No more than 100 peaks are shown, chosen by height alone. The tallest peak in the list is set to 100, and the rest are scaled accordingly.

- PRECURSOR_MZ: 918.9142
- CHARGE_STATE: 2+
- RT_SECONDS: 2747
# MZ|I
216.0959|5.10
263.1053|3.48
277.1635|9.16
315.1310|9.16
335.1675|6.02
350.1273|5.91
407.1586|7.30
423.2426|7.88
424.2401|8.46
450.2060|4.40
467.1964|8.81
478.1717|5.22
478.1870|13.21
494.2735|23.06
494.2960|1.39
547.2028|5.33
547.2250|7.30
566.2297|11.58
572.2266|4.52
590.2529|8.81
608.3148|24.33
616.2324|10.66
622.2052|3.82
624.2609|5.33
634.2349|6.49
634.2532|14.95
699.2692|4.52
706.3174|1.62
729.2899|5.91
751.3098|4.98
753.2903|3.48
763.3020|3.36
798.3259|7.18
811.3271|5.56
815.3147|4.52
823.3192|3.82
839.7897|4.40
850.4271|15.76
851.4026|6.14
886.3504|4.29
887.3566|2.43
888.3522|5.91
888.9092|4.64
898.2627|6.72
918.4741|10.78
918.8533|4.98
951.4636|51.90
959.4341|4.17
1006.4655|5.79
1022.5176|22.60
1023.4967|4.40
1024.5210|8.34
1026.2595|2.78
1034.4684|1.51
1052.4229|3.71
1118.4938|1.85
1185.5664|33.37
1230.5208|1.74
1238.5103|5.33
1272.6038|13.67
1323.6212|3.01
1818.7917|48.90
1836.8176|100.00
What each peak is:
  423.2426 y3+
  494.2735 y4+
  608.3148 y5+
  850.4271 y7+
  951.4636 y8+
  1022.5176 y9+
  1185.5664 y10+
  1272.6038 y11+
  216.0959 b3+
  478.1870 b5+
  815.3147 b8+
  886.3504 b9+
  547.2250 b6-H2O+
  634.2532 b7-H2O+
  1836.8176 p+
  407.1586 SGFD internal
  887.3566 b9+ 13C
Top hit: ASGFDSSYATNQNAFTR, probability 0.99
Calculated monoisotopic mass: 1835.8075 Da | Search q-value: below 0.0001 | Measured neutral mass: 1835.814 Da

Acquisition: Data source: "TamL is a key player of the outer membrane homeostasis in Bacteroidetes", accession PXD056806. The sample originates from Flavobacterium johnsoniae. Digestion was done with trypsin. Instrument | timsTOF Pro.